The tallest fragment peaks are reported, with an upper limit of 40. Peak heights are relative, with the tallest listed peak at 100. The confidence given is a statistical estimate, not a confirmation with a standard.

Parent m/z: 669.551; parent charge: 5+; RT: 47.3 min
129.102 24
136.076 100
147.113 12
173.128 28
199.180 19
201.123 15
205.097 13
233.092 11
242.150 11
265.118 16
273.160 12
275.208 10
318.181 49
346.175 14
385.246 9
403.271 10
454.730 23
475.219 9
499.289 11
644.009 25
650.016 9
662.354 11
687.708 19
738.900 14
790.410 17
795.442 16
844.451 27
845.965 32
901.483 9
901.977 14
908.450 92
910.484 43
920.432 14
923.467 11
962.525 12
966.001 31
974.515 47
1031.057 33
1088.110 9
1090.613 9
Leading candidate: IGITNYEEYSLIQETIEEKKEEGTGTLKK
Estimated confidence: firm
Intensity explained: 60% | Backbone bonds with an ion: 14 of 28 | Protein: Talin-2 (TLN2, Q9Y4G6) | Residues: 121-149 | Measured neutral mass: 3342.719 Da
Ion assignments: 129.102: y1-H2O+, 136.076: Y immonium, 147.113: y1+, 173.128: int. SL-CO, 201.123: int. SL, 242.150: int. IQ, 275.208: y2+, 385.246: b4+, 499.289: b5+, 650.016: y17+++, 662.354: b6+, 687.708: y18+++, 738.900: y13++, 795.442: y14++, 845.965: y15++, 901.483: y16-H2O++, 901.977: y16-NH3++, 910.484: y16++, 920.432: b8+, 962.525: y9+, 966.001: y17-NH3++, 974.515: y17++, 1031.057: y18++, 1090.613: y10+

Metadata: Source species: Homo sapiens. Recorded for this sample: clinical group: histologically normal; time: fetal; material: heart; extract: basic reversed-phase peptide fractionation; method: basic reversed-phase fractionation, LTQ Orbitrap Elite; fraction: 01. Protease: trypsin. These are HCD spectra.